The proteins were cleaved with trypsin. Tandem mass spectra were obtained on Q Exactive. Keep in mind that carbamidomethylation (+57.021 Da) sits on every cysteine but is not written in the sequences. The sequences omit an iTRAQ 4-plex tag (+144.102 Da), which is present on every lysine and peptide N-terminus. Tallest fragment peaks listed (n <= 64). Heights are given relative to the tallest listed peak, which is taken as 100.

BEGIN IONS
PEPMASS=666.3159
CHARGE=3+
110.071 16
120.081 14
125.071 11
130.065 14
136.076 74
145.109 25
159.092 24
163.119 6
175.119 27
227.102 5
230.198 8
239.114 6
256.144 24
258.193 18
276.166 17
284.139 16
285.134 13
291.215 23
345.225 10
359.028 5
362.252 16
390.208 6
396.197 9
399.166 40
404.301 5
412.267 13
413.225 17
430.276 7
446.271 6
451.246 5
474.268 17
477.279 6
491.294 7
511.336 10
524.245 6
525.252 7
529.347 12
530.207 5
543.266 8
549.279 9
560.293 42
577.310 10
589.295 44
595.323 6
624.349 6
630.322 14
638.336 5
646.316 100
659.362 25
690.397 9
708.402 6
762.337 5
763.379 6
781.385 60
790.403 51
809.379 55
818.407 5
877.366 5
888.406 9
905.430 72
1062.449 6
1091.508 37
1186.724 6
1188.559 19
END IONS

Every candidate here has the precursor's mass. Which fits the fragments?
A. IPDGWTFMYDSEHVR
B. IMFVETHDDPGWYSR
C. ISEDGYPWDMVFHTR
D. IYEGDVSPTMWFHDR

C: ISEDGYPWDMVFHTR.

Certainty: 99%
Fragment ions:
* 646.316 = b5
* 136.076 = Imm-Y
* 905.430 = y7
* 781.385 = a6
* 809.379 = b6
* 790.403 = y6
* 589.295 = b4
* 560.293 = y4
* 399.166 = int. PWD
* 1091.508 = y8
* 175.119 = y1
* 659.362 = y5
* 145.109 = cleaved tag
* 159.092 = Imm-W
* 256.144 = int. PW-CO
* 1188.559 = y9
* 258.193 = b1
* 413.225 = y3
* 276.166 = y2
* 474.268 = b3
* 110.071 = Imm-H
* 284.139 = int. PW
* 120.081 = Imm-F
* 285.134 = int. FH
* 345.225 = b2
* 396.197 = y3-NH3
* 230.198 = a1
* 543.266 = y4-NH3
* 446.271 = a3
* 239.114 = int. HT
* 762.337 = y12^2+
* 530.207 = int. PWDM